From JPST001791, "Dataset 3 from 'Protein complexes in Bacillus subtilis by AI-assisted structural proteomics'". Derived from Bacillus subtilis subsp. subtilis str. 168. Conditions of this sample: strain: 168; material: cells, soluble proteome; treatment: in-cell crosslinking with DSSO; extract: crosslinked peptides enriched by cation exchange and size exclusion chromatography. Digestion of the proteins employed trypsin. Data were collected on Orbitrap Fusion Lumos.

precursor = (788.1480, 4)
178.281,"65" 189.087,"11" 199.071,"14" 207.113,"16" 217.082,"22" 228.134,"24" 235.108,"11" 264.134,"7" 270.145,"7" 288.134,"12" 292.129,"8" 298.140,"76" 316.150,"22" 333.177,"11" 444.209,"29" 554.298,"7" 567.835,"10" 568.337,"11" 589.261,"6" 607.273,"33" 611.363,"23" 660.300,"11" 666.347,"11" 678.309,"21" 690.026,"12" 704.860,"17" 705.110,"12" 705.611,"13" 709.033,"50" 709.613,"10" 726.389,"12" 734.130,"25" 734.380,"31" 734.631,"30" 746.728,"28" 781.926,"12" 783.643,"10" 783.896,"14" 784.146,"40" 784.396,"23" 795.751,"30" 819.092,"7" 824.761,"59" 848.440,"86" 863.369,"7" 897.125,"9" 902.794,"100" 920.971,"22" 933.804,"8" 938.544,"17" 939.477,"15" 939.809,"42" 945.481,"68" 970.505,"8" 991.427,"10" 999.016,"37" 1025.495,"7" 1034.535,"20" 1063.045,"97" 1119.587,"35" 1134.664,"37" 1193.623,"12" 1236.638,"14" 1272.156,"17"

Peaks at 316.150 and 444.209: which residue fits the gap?
Delta = 128.059; match: glutamine (Q) (residue mass 128.059).

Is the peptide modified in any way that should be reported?
None to report.

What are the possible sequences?
DTVQYASFLGAGVYDHYQPVIVDHVISR, 0.99

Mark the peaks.
189.087 is a2, 199.071 is b2-H2O, 207.113 is internal-YA-CO, 217.082 is b2, 228.134 is internal-VQ, 235.108 is internal-YA, 264.134 is internal-QY-CO, 292.129 is internal-QY, 298.140 is b3-H2O, 316.150 is b3, 444.209 is b4, 567.835 is y10++, 568.337 is y10++ isotope, 589.261 is b5-H2O, 607.273 is b5, 611.363 is y5, 660.300 is b6-H2O, 666.347 is y17+++, 678.309 is b6, 690.026 is y18+++, 709.033 is y19+++, 726.389 is y6, 734.130 is y26++++, 734.380 is y26++++ isotope, 734.631 is y26++++ 2nd isotope, 746.728 is y20+++, 781.926 is y13++, 783.643 is prec-H2O++++, 783.896 is prec-NH3++++, 784.146 is prec-NH3++++ isotope, 784.396 is prec-NH3++++ 2nd isotope, 795.751 is y21+++, 824.761 is y22+++, 848.440 is y23+++, 902.794 is y24+++, 920.971 is y15++, 938.544 is y8, 945.481 is y25+++, 970.505 is y16++, 999.016 is y17++, 1025.495 is b9, 1034.535 is y18++, 1063.045 is y19++, 1119.587 is y20++, 1134.664 is y10, 1236.638 is y22++, 1272.156 is y23++